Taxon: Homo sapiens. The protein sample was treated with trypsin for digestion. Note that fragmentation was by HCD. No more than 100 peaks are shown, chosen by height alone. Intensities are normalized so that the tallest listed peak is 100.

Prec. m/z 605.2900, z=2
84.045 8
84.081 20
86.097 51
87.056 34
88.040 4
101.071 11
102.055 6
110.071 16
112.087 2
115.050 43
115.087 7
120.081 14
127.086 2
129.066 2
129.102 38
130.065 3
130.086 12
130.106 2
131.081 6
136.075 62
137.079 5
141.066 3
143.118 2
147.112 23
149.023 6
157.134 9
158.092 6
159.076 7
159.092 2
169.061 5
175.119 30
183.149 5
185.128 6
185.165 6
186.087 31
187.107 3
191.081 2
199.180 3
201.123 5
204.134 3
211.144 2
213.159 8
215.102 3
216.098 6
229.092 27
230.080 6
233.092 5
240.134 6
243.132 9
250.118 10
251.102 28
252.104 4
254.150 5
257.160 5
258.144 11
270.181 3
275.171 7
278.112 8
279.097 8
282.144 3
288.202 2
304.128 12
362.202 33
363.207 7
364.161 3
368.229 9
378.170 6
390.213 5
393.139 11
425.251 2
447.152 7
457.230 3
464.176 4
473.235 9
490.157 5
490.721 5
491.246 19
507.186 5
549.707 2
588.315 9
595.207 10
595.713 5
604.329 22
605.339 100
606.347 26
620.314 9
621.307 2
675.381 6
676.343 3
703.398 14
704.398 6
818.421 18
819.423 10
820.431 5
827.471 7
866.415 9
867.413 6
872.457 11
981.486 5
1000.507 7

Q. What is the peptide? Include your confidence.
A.
1. [Carbamyl]-ANYDVLESQK (0.99)

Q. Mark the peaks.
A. 84.045 imm. E-H2O, 84.081 imm. K-NH3, 86.097 imm. L/I, 87.056 a_1, 88.040 imm. D, 101.071 imm. Q, 102.055 imm. E, 115.050 b_1, 129.102 y_1-H2O, 130.086 y_1-NH3, 130.106 y_1-H2O iso1, 136.075 imm. Y, 137.079 imm. Y iso1, 147.112 y_1, 185.165 int(VL-CO), 187.107 int(DV-CO), 213.159 int(VL), 215.102 int(DV), 216.098 int(SQ), 229.092 b_2, 243.132 int(LE), 250.118 int(NY-CO), 251.102 int(YD-CO), 252.104 int(YD-CO) iso1, 257.160 y_2-H2O, 258.144 y_2-NH3, 275.171 y_2, 278.112 int(NY), 279.097 int(YD), 362.202 y_3, 363.207 y_3 iso1, 364.161 a_3, 393.139 int(NYD), 457.230 int(DVLE), 473.235 y_4-H2O, 490.157 b_4-NH3, 491.246 y_4, 507.186 b_4, 703.398 y_6, 704.398 y_6 iso1, 818.421 y_7, 819.423 y_7 iso1, 820.431 y_7 iso2, 981.486 y_8

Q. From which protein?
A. 26S proteasome non-ATPase regulatory subunit 9 (PSMD9, O00233), residues 39 to 48.

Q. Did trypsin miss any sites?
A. No missed sites.

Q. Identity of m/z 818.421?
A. The peak at m/z 818.421 belongs to y_7, i.e. the last 7 residues (DVLESQK), charge 1+.

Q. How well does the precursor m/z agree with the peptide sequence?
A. Computed m/z 605.2909, giving -1.6 ppm error.